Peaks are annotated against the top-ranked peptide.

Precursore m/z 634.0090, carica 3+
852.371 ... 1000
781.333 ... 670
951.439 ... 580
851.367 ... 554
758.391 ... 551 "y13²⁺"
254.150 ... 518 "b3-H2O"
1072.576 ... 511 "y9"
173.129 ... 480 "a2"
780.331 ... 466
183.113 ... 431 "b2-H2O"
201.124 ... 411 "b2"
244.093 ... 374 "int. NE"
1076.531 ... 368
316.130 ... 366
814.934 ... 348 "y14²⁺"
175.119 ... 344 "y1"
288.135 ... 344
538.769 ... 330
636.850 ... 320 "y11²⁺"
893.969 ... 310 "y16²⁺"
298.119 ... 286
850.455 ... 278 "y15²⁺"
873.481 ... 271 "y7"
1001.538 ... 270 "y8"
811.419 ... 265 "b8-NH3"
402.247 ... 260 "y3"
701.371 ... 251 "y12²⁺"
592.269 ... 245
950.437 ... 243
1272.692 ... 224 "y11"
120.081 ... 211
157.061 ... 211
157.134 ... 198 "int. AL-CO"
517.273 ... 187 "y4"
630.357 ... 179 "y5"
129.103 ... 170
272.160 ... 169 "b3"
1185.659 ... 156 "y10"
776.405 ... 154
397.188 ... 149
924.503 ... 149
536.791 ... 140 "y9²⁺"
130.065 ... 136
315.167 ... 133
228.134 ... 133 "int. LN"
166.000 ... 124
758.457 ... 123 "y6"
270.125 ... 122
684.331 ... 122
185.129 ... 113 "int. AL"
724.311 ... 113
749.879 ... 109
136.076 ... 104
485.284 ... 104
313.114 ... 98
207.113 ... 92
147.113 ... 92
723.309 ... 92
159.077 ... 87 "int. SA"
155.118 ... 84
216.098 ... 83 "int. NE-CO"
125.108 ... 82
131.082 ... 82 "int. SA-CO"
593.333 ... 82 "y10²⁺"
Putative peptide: LSALNESLAQDKLDLNR
P(correct): 0.99
PTMs: none
Chemical formula: C80H138N24O29
Theoretical neutral mass: 1899.0062 Da
Mass error: -0.5 ppm
Explained intensity: 50%
Bond coverage: 15 of 16
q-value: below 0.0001
Protein: Rootletin (CROCC, Q5TZA2)
Protein positions: 741-757
Measured neutral mass: 1899.005 Da
Residues the ladder does not order: L15-N16

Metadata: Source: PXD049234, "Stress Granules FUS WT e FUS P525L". The biological source of the sample is Homo sapiens. Experimental condition: material: stress granule immunoprecipitate; genotype: FUS P525L; treatment: anti-GFP pull-down (GFP-G3BP1); stress: sodium arsenite 0.5 mM. Protein cleavage by trypsin. Instrument = Orbitrap Exploris 480; fragmentation = HCD.